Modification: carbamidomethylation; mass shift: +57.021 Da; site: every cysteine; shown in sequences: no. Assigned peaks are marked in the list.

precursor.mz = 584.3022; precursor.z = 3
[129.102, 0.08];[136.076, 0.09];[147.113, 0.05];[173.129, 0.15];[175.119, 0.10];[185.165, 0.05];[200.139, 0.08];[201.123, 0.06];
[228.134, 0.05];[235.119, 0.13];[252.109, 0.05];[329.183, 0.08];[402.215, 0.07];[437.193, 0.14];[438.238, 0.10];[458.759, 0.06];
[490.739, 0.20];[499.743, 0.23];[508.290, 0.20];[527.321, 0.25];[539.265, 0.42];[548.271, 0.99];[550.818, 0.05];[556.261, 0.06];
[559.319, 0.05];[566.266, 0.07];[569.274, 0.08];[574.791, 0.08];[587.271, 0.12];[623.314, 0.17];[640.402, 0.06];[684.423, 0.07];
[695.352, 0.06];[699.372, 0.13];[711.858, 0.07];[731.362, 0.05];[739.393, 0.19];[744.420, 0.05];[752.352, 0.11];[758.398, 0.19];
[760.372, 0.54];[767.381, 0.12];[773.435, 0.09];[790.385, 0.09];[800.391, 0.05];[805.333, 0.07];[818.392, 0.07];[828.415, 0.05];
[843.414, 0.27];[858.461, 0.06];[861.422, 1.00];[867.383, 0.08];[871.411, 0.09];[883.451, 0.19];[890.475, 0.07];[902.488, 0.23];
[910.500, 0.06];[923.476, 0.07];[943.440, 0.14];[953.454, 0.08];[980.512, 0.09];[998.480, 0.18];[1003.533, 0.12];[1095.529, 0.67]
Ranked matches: unknown
Precursor neutral mass: 1749.885 Da

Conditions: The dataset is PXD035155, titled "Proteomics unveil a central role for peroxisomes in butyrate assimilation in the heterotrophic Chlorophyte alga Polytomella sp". The sample derives from Polytomella sp. SAG 198.80. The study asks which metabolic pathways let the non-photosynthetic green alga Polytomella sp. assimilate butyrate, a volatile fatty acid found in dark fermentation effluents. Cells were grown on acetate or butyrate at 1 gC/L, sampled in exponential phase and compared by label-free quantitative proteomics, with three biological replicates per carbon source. Conditions of this sample: strain: SAG 198.80; material: cells; medium: HBP medium with butyrate (1 gC/L); time: exponential growth phase. Protease for the digest: trypsin. The mass spectrometer was Q Exactive HF.